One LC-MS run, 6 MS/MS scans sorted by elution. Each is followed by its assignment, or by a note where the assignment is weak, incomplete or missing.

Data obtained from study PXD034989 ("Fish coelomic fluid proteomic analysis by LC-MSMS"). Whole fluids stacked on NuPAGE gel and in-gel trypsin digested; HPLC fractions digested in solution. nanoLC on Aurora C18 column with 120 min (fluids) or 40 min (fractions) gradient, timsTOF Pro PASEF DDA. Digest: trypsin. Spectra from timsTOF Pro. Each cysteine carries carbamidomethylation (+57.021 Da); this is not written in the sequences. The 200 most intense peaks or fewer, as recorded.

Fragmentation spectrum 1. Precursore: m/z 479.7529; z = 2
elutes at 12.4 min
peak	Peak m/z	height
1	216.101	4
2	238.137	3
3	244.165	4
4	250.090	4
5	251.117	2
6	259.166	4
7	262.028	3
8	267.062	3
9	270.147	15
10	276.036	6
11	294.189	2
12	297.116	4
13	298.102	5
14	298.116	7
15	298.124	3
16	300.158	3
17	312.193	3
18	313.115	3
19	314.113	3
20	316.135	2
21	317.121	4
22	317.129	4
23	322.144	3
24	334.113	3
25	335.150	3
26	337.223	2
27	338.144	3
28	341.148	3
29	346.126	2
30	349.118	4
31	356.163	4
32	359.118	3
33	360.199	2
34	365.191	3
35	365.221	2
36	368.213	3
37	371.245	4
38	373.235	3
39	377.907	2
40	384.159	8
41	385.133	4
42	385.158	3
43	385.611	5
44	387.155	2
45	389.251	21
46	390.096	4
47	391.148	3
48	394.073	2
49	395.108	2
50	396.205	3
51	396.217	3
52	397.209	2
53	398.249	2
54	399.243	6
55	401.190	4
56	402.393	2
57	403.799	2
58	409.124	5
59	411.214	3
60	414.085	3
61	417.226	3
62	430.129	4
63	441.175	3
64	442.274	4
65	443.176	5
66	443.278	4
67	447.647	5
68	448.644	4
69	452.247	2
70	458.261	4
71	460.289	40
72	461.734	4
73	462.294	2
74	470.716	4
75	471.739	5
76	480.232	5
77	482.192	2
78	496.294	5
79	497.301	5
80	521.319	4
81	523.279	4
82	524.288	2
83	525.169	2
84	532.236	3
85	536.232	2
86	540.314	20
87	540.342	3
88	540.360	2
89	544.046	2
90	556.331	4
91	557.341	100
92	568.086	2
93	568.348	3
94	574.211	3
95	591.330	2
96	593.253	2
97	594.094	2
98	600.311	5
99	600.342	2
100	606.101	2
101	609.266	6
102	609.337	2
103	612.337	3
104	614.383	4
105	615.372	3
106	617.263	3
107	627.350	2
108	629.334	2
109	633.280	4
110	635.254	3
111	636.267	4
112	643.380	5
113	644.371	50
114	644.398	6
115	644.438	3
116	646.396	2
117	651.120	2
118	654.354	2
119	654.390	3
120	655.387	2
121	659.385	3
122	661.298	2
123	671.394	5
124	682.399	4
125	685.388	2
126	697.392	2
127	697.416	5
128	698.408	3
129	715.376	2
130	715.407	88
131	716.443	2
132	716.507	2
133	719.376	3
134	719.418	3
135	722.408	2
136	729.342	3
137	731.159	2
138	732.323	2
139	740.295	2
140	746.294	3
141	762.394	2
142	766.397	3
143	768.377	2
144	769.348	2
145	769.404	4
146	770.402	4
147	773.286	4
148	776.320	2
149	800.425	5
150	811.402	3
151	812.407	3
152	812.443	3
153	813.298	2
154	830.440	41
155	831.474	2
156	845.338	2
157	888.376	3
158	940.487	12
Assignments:
* 389.25 = y3 +TLR
* 460.29 = y4 +A
* 557.34 = y5 +P
* 644.37 = y6 +S
* 715.41 = y7 +A
* 830.44 = y8 +D
* 371.25 = y3-H2O
* 442.27 = y4-H2O
* 540.31 = y5-NH3
* 627.35 = y6-NH3
* 697.39 = y7-H2O
* 297.12 = b3-H2O
* 298.10 = b3-NH3
* 385.13 = b4-NH3
* 482.19 = b5-NH3
* 216.10 = a2
* 270.15 = internal PAT
Match: QDASPATLR [almost certain, 99%]

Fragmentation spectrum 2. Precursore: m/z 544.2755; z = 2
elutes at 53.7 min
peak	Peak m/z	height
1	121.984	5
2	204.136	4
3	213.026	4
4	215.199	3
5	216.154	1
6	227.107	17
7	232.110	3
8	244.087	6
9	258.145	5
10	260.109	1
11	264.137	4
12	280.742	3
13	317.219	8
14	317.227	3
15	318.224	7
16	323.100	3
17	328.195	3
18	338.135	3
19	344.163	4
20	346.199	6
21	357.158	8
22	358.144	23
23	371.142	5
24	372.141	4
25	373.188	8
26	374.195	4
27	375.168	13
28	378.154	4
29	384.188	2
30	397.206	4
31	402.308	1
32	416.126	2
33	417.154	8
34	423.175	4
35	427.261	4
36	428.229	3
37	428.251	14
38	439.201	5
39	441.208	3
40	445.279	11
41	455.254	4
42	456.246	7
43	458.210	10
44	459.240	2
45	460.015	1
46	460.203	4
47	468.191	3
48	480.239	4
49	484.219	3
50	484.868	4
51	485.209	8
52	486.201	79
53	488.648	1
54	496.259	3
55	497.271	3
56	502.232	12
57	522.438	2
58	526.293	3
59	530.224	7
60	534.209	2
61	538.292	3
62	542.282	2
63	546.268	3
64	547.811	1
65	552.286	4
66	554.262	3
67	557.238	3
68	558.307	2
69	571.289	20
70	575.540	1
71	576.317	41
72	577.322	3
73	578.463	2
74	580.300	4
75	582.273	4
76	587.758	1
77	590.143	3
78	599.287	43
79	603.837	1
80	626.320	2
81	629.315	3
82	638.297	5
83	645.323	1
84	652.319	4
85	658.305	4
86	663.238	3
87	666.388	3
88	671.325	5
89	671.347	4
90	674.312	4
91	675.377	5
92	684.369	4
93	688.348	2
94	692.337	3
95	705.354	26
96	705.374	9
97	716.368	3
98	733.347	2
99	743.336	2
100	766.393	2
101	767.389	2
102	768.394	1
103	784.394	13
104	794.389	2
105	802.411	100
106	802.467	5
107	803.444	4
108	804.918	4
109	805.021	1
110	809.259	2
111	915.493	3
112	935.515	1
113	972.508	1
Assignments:
* 204.14 = y2 +GK
* 317.22 = y3 +I
* 445.28 = y4 +Q
* 576.32 = y5 +M
* 705.35 = y6 +E
* 802.41 = y7 +P
* 915.49 = y8 +I
* 972.51 = y9 +G
* 428.25 = y4-NH3
* 784.39 = y7-H2O
* 258.15 = a3
* 358.14 = internal PEM
* 373.19 = internal MQI
* 397.21 = internal GIPE
* 486.20 = internal PEMQ
* 502.23 = internal EMQI
* 599.29 = internal PEMQI
* 374.20 = internal MQI isotope
* 577.32 = y5 isotope
Match: DGIPEMQIGK [almost certain, 99%]

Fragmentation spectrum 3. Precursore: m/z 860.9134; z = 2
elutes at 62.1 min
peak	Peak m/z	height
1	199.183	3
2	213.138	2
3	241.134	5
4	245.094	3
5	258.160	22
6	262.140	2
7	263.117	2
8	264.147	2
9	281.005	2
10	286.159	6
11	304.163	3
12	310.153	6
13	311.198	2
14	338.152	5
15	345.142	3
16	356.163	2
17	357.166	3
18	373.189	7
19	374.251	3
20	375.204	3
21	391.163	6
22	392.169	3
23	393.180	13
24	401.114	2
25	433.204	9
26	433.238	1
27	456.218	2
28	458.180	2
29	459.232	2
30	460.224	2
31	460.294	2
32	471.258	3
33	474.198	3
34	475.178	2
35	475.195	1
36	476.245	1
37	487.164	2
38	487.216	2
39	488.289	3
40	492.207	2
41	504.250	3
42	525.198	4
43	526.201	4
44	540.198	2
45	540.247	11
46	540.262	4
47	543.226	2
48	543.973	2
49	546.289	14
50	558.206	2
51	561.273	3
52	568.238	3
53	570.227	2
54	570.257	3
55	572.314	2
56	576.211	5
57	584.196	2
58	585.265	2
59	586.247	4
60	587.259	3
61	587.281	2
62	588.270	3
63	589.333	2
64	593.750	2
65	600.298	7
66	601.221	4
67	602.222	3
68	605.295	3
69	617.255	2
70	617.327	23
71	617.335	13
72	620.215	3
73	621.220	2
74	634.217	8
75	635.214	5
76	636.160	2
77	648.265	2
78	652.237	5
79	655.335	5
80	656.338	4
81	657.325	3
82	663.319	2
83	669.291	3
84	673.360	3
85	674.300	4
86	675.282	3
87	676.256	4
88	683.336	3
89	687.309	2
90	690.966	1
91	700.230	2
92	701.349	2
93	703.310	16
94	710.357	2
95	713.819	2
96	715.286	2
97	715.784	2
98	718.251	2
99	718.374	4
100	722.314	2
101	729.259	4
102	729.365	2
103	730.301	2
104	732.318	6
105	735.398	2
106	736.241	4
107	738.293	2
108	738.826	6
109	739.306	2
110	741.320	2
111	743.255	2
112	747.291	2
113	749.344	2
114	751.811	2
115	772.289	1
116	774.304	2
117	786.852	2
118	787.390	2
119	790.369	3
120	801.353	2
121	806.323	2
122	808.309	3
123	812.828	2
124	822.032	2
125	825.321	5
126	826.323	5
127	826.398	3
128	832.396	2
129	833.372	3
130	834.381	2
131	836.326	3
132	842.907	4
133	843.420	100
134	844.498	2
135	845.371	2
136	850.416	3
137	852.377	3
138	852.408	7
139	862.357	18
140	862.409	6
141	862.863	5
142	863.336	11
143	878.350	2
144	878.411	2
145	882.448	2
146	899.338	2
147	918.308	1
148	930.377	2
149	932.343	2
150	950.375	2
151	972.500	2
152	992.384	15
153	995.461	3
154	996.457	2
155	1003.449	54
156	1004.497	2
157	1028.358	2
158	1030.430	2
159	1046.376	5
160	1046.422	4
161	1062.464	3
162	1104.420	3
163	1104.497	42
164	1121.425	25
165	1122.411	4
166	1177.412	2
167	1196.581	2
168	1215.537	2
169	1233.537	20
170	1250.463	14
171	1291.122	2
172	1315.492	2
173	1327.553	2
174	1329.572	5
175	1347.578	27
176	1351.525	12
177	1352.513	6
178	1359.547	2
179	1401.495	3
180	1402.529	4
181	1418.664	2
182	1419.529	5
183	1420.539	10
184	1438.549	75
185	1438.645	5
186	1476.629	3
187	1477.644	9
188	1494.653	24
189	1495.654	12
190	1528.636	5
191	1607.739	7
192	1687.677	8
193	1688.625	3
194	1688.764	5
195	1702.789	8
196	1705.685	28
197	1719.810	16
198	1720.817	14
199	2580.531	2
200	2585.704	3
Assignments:
* 304.16 = y2 +ER
* 433.20 = y3 +E
* 546.29 = y4 +I
* 843.42 = y7 +PEA
* 1003.45 = y8 +C
* 1233.54 = y10 +ET
* 1347.58 = y11 +N
* 674.30 = y11^2
* 1494.65 = y12 +F
* 1607.74 = y13 +I
* 374.25 = b3 +LIF
* 488.29 = b4 +N
* 617.33 = b5 +E
* 718.37 = b6 +T
* 878.41 = b7 +C
* 1104.50 = b9 +PE
* 826.40 = y7-NH3
* 1215.54 = y10-H2O
* 1329.57 = y11-H2O
* 1476.63 = y12-H2O
* 1477.64 = y12-NH3
* 738.83 = y12-H2O^2
* 739.31 = y12-NH3^2
* 471.26 = b4-NH3
* 600.30 = b5-NH3
* 701.35 = b6-NH3
* 199.18 = a2
* 460.29 = a4
* 589.33 = a5
* 850.42 = a7
* 852.41 = p-NH3^2
* 1720.82 = p
* 345.14 = internal NET
* 375.20 = internal IFN
* 391.16 = internal FNE
* 492.21 = internal FNET
* 392.17 = internal FNE isotope
* 1495.65 = y12 isotope
Match: LIFNETCPEAIEER [almost certain, 99%]

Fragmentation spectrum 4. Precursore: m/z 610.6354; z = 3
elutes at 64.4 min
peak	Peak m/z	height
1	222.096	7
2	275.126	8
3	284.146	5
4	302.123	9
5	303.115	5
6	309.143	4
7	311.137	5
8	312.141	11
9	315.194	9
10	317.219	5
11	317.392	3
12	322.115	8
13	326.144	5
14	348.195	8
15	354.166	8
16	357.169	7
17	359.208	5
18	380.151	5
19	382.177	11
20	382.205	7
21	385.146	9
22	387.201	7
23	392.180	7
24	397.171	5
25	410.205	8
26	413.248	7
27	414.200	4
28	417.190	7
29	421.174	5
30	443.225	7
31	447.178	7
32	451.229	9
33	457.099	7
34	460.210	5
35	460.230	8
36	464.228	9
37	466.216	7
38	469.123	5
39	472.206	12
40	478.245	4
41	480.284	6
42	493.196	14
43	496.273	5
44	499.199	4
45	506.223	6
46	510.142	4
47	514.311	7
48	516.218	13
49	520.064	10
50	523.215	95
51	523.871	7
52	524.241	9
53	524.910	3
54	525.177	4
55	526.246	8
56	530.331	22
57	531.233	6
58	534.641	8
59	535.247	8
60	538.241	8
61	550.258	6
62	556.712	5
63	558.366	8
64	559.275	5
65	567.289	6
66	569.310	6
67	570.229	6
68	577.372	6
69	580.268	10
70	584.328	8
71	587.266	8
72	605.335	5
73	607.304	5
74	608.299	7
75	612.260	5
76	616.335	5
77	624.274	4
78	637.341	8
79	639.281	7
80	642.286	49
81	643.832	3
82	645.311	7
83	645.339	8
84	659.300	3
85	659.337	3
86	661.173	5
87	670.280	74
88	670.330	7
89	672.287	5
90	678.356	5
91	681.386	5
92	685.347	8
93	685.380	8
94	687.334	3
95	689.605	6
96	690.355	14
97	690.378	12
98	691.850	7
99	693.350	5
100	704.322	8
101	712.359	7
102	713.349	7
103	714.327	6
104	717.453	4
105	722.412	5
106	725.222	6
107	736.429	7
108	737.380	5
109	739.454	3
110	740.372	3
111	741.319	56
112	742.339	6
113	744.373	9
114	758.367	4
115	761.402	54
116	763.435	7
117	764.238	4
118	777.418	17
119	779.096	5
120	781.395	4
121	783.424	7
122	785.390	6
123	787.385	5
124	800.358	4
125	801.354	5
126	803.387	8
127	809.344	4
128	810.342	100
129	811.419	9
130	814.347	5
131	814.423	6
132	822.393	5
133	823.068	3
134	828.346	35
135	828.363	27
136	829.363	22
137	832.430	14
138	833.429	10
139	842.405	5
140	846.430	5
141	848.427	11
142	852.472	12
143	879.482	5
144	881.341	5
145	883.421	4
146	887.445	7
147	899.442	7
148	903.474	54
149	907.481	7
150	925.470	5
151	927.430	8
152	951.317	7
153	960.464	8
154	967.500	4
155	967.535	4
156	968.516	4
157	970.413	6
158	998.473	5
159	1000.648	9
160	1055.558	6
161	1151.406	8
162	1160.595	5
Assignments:
* 317.22 = y3 +AVK
* 530.33 = y5 +NV
* 690.36 = y6 +C
* 761.40 = y7 +A
* 832.43 = y8 +A
* 903.47 = y9 +A
* 472.21 = b5
* 828.36 = b8 +MQP
* 927.43 = b9 +V
* 998.47 = b10 +A
* 744.37 = y7-NH3
* 810.34 = b8-H2O
* 303.12 = internal AAC
* 829.36 = b8 isotope
* 833.43 = y8 isotope
Match: STAPDMQPVAAACNVAVK [highly likely, 90%]

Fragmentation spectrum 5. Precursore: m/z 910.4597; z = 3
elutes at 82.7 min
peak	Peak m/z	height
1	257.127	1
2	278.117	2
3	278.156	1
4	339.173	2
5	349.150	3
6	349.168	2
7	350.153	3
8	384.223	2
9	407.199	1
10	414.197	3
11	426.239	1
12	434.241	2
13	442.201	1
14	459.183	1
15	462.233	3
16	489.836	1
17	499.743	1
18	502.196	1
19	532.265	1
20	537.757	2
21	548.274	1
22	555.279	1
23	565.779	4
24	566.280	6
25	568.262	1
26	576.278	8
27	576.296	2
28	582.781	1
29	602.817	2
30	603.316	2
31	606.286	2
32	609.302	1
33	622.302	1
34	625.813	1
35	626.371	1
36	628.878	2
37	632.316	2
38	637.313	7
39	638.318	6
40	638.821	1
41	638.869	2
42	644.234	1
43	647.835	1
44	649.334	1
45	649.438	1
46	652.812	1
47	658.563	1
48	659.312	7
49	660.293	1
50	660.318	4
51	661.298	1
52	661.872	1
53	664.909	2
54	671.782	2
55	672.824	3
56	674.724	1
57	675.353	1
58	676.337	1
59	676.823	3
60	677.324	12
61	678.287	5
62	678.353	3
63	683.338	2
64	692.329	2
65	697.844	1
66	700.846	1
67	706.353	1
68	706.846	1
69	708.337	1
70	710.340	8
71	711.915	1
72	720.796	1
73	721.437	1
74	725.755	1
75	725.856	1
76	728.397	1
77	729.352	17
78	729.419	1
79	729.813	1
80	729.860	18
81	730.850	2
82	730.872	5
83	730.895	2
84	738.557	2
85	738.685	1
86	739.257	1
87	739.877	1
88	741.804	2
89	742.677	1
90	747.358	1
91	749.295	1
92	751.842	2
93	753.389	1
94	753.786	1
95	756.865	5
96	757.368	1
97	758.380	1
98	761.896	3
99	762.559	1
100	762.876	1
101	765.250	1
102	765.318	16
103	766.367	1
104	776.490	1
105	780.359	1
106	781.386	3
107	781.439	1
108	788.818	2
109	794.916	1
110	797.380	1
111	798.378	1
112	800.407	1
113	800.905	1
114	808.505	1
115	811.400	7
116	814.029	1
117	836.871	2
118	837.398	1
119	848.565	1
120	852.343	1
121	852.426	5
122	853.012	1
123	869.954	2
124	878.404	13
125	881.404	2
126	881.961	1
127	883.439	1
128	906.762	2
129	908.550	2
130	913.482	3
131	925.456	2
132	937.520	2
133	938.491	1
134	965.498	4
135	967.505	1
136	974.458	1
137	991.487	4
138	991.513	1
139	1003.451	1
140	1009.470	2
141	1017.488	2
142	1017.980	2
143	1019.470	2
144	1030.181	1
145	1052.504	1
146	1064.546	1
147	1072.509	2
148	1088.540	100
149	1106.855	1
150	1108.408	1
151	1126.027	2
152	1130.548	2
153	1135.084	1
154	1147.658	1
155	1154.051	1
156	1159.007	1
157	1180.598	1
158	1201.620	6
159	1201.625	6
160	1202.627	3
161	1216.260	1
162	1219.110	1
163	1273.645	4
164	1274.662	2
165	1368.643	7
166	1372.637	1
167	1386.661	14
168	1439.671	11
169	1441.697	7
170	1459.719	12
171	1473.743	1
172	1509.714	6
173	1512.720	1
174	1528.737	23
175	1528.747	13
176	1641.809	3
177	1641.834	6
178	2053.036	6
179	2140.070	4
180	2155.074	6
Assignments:
* 678.29 = y5
* 765.32 = y6 +S
* 878.40 = y7 +L
* 991.49 = y8 +L
* 1088.54 = y9 +P
* 1201.63 = y10 +L
* 800.41 = y14^2
* 2053.04 = y18
* 278.12 = b2 +YN
* 349.15 = b3 +A
* 462.23 = b4 +L
* 576.28 = b5 +N
* 677.32 = b6 +T
* 1130.55 = b10
* 1386.66 = b12 +QQ
* 1528.74 = b14 +AA
* 1641.83 = b15 +L
* 974.46 = y8-NH3
* 659.31 = b6-H2O
* 660.29 = b6-NH3
* 1368.64 = b12-H2O
* 434.24 = a4
* 649.33 = a6
* 384.22 = internal QAAL
* 459.18 = internal SNEQ
* 660.32 = b6-H2O isotope
* 800.91 = y14^2 isotope
* 1202.63 = y10 isotope
Match: YNALNTPNELQQAALPLLSNEQCK [more likely than not, 75%]; alternatively YNAINTPNELQQAALPLLSNEQCK [less likely, 25%]

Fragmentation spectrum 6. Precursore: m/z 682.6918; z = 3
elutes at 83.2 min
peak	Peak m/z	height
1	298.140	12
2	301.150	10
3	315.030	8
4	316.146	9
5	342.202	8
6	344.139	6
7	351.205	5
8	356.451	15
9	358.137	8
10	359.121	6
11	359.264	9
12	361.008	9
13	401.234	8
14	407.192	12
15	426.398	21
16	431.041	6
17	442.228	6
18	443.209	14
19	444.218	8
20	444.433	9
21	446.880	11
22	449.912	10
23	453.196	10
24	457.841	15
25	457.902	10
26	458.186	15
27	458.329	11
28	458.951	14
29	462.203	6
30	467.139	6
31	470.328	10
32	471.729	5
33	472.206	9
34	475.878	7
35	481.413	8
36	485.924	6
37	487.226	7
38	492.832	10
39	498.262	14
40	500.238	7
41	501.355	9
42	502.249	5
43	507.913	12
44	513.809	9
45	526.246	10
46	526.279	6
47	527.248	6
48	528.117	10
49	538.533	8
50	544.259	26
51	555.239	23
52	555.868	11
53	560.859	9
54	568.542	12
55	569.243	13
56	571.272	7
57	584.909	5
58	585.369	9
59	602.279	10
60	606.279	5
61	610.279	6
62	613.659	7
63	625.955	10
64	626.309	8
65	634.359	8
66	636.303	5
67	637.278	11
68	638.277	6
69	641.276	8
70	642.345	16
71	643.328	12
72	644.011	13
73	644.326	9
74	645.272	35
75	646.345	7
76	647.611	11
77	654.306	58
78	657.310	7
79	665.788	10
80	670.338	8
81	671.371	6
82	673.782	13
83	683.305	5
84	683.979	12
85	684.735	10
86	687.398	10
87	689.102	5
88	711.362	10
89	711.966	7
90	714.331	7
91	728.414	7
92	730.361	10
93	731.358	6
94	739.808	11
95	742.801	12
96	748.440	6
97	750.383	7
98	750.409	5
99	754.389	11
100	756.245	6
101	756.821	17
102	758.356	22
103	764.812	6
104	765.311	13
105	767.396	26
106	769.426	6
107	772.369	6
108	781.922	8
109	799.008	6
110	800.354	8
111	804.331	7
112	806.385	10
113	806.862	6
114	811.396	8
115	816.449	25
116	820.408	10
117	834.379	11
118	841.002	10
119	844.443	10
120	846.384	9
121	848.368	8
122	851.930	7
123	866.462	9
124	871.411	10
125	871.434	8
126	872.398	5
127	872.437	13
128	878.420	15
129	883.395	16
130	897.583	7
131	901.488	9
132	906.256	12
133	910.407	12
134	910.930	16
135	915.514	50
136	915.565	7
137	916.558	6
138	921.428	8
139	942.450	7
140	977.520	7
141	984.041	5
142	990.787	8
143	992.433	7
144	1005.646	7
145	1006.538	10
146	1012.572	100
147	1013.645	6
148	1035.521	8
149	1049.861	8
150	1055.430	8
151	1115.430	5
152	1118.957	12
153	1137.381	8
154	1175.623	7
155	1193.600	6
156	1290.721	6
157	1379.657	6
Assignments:
* 359.26 = y3 +IVK
* 458.33 = y4 +V
* 687.40 = y6 +ND
* 816.45 = y7 +E
* 915.51 = y8 +V
* 1012.57 = y9 +P
* 1175.62 = y10 +Y
* 316.15 = b3 +ISD
* 544.26 = b5 +ID
* 643.33 = b6 +V
* 758.36 = b7 +D
* 871.43 = b8 +L
* 298.14 = b3-H2O
* 526.25 = b5-H2O
* 730.36 = a7
* 359.12 = internal END
* 442.23 = internal NDVI
* 443.21 = internal DIDV
* 458.19 = internal VEND
* 555.24 = internal PVEND
* 654.31 = internal PVENDV
* 527.25 = b5-H2O isotope
* 644.33 = b6 isotope
* 731.36 = a7 isotope
Match: ISDIDVDLYPVENDVIVK [almost certain, 99%]